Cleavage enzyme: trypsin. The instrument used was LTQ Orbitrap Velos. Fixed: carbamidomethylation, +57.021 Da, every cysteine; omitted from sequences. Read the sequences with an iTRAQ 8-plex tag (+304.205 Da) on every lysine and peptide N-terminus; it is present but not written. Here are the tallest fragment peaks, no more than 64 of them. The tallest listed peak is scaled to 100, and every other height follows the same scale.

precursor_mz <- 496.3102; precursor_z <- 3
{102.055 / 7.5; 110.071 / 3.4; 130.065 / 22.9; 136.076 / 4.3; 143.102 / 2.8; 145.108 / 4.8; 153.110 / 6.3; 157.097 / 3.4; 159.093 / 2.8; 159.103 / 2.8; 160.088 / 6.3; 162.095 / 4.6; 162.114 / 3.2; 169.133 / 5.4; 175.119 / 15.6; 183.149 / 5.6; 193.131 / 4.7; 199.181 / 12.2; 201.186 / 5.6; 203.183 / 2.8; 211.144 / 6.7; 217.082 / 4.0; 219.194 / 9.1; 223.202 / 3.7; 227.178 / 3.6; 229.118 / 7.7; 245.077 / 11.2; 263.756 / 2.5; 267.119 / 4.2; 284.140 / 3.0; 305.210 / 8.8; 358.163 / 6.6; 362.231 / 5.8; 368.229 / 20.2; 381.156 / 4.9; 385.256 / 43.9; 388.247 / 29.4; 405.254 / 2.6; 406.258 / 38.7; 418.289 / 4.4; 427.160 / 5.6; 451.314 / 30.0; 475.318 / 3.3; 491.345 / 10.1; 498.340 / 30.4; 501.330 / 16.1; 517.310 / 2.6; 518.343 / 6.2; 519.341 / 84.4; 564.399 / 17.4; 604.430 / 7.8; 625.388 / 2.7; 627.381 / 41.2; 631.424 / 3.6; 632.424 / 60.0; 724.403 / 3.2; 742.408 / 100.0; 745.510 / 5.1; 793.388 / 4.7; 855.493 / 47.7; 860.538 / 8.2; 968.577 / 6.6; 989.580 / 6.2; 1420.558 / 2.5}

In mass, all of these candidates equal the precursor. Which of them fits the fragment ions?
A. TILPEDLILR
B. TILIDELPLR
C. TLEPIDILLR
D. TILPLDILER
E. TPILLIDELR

TILIDELPLR, choice B. b and y ion matches: 6 for A, 14 for B, 4 for C, 6 for D and 2 for E.

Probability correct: 0.99
Peak labels: 102.055 -> E immonium | 175.119 -> y1 | 183.149 -> int. LP-CO | 193.131 -> y3^2 | 211.144 -> int. LP | 217.082 -> int. DE-CO | 229.118 -> int. ID | 245.077 -> int. DE | 305.210 -> cleaved tag | 358.163 -> int. IDE | 368.229 -> y3-NH3 | 385.256 -> y3 | 406.258 -> b1 | 491.345 -> a2 | 498.340 -> y4 | 501.330 -> b2-H2O | 519.341 -> b2 | 604.430 -> a3 | 627.381 -> y5 | 632.424 -> b3 | 724.403 -> y6-H2O | 742.408 -> y6 | 745.510 -> b4 | 855.493 -> y7 | 860.538 -> b5 | 968.577 -> y8 | 989.580 -> b6